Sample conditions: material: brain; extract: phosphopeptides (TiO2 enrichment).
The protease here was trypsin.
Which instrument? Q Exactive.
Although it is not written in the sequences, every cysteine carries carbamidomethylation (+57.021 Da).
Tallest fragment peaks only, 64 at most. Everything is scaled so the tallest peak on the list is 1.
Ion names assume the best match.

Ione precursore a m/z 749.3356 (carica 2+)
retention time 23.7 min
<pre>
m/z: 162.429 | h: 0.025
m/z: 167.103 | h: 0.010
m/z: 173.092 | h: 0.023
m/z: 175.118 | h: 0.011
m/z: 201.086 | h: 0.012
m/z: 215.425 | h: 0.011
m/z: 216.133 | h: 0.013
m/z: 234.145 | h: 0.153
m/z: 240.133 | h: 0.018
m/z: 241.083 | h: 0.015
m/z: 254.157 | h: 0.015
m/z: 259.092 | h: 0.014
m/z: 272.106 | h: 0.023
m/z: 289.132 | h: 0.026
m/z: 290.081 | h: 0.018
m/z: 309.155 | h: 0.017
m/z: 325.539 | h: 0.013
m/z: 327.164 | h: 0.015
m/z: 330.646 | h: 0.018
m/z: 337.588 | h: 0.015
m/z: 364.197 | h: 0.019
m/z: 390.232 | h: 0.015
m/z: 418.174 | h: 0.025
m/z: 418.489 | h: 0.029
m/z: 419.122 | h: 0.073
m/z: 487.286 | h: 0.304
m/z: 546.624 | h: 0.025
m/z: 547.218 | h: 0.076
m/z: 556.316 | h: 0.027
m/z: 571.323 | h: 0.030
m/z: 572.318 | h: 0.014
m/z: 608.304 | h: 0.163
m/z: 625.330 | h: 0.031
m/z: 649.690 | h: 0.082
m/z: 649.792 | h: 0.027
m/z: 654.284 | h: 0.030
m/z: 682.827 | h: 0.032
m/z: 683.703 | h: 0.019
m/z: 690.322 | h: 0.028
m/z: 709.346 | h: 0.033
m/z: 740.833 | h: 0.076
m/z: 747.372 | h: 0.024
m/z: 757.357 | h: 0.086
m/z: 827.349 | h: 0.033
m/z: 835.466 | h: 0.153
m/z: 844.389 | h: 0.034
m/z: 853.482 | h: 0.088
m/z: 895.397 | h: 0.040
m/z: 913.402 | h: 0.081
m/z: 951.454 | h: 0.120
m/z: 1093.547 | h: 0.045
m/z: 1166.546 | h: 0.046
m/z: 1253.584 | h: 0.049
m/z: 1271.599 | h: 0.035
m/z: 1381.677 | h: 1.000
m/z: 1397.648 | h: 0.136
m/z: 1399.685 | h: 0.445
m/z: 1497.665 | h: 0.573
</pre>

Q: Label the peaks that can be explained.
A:
ion	m/z
precursor	1497.665
y5	487.286
y2	234.145
y9	951.454
y9-H3PO4	853.482
b6	757.357
b8-H3PO4	913.402
b4	547.218
internal-CEE	419.122
b12-H3PO4	1253.584
b11-H3PO4	1166.546
y12-H3PO4	1271.599
b7	844.389
b7-NH3	827.349
y6	654.284
y6-H3PO4	556.316
b2	289.132
b3	418.174
b2-NH3	272.106
y4	390.232
y2-H2O	216.133

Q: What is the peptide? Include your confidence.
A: KCEEPLSS(ph)PGVSK, probability 99%

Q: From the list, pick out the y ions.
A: y2, y4, y5, y6 and y9.

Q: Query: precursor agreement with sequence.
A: m/z calculated: 749.3364. Resulting error: -1.0 ppm.